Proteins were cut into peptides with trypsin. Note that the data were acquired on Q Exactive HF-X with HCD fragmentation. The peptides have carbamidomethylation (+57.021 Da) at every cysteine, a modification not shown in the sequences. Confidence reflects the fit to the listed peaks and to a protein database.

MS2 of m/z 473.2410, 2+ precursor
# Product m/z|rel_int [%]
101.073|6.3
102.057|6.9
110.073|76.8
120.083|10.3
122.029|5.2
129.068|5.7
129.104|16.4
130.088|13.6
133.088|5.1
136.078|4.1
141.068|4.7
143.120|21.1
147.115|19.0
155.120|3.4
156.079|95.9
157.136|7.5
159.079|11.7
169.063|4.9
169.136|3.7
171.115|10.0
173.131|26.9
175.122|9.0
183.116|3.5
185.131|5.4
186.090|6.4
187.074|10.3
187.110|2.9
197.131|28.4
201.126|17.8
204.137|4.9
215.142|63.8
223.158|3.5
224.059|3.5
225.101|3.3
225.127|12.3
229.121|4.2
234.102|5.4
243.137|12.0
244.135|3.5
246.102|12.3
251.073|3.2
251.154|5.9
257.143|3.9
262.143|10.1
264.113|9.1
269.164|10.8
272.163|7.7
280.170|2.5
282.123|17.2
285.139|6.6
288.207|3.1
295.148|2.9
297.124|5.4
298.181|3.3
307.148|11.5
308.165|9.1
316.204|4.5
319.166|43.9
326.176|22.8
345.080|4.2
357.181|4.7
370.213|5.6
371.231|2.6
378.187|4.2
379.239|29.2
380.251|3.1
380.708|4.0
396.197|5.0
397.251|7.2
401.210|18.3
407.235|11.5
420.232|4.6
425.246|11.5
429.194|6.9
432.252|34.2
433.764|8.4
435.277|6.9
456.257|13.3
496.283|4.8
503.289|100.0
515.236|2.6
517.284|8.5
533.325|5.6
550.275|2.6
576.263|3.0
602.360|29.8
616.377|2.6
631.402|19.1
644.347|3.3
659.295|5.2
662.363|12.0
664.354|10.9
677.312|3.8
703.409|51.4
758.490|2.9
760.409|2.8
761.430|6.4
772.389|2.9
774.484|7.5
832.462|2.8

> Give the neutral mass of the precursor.
By the relation M = (m/z − 1.00728) × 2, M is 944.467 Da.

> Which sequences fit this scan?
GSHFFTLH (0.99)

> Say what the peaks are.
110.07 → imm(H)
120.08 → imm(F)
156.08 → y1
251.15 → y2-18
264.11 → b3-18
269.16 → y2
282.12 → b3
370.21 → y3
378.19 → int(FFT-18)
396.20 → int(FFT)
401.21 → y6^2+
429.19 → b4
517.28 → y4
576.26 → b5
659.30 → b6-18
664.35 → y5
677.31 → b6
772.39 → b7-18

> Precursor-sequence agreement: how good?
Theoretical m/z = 473.2325, thus error = +18.0 ppm.

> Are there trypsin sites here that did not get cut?
None present.

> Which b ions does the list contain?
b3, b4, b5 and b6.